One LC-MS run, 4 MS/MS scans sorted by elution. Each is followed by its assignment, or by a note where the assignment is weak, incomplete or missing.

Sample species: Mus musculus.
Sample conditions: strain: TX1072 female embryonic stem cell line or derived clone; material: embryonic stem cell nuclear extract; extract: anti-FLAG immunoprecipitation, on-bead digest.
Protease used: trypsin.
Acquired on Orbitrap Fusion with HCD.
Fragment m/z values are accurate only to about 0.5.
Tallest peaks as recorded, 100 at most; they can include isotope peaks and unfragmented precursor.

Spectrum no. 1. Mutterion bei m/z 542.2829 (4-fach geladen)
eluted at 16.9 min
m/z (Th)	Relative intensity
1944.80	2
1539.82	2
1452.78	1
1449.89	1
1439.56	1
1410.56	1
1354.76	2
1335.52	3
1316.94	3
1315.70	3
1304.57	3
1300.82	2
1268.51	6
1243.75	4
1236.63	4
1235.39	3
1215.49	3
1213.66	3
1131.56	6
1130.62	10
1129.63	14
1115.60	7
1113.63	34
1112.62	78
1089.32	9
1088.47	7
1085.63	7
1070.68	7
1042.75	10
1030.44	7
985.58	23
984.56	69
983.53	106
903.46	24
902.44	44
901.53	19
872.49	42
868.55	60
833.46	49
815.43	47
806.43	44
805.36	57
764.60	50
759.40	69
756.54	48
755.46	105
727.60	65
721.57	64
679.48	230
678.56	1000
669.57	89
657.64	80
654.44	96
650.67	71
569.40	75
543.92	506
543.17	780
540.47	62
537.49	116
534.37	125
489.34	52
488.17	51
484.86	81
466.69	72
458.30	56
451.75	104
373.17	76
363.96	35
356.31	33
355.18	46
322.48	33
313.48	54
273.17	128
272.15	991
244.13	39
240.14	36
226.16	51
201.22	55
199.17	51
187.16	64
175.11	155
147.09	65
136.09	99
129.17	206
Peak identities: nothing assigned
Potential peptides: no peptide assigned

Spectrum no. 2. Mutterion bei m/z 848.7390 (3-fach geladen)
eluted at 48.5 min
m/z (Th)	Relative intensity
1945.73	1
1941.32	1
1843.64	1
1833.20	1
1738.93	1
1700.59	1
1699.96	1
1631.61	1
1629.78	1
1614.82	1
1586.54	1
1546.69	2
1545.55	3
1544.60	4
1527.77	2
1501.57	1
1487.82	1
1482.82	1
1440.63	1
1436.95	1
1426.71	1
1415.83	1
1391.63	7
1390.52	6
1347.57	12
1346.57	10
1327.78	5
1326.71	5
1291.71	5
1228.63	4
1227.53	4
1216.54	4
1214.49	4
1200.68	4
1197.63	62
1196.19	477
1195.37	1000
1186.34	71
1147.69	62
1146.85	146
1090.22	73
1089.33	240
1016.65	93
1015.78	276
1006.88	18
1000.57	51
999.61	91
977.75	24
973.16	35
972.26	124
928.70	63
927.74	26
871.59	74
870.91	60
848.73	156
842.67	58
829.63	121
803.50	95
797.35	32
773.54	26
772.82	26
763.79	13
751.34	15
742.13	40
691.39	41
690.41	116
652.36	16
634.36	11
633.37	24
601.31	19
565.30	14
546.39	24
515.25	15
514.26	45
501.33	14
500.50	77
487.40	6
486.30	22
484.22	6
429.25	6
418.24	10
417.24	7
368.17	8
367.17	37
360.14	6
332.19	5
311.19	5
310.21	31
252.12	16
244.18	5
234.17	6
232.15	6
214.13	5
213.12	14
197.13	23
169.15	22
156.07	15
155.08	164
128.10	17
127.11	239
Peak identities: nothing assigned
Potential peptides: unassigned

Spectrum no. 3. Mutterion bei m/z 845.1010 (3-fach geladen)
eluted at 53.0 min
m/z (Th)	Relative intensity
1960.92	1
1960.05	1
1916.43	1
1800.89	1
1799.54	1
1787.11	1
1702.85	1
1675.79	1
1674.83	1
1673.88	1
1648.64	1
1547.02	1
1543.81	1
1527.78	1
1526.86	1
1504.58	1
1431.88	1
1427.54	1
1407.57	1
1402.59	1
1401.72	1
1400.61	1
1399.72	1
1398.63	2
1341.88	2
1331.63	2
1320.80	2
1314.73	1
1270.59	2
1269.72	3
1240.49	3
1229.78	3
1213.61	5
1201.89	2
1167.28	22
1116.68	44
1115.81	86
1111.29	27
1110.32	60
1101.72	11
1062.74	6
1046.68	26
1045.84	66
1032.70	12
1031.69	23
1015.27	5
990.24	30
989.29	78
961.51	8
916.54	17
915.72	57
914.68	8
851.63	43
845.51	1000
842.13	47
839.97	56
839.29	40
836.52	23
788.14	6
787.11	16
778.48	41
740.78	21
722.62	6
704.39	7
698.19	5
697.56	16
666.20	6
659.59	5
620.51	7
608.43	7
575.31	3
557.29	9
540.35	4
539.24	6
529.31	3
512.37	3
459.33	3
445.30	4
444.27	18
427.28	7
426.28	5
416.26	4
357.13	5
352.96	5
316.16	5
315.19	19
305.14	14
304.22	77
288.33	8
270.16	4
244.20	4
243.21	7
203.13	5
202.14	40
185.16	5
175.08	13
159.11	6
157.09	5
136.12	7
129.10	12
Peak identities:
y1 +R: 175.08
y3 +LR: 444.27
y15++: 915.72
y17+++ +DF: 698.19
b6: 704.39
b18++: 1045.84
y1-H2O: 157.09
y3-H2O: 426.28
y3-NH3: 427.28
a3: 315.19
a5: 529.31
p-H2O+++: 839.29
imm. Y: 136.12
y3 isotope: 445.30
Potential peptides: {"ENVVDFTTRYMDYSVGVLLRR": "70%"}

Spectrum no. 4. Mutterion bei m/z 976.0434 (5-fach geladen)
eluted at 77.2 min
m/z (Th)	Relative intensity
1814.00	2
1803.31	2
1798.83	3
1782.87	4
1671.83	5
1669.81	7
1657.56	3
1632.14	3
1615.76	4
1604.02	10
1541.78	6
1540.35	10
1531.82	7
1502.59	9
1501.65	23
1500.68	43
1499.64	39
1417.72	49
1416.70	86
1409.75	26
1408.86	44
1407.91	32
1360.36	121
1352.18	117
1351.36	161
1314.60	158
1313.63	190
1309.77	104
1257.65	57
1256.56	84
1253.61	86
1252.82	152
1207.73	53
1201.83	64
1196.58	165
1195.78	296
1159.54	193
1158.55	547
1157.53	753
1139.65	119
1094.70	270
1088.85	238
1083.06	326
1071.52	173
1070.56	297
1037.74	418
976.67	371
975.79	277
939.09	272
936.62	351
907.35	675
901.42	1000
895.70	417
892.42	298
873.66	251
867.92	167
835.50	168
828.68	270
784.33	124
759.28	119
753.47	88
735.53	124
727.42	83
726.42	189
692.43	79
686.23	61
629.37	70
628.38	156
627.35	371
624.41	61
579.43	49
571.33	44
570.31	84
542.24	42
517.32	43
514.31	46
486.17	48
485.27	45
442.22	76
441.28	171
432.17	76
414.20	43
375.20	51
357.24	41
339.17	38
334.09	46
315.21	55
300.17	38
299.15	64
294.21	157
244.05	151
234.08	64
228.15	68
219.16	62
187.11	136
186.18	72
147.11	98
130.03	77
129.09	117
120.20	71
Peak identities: nothing assigned
Potential peptides: unknown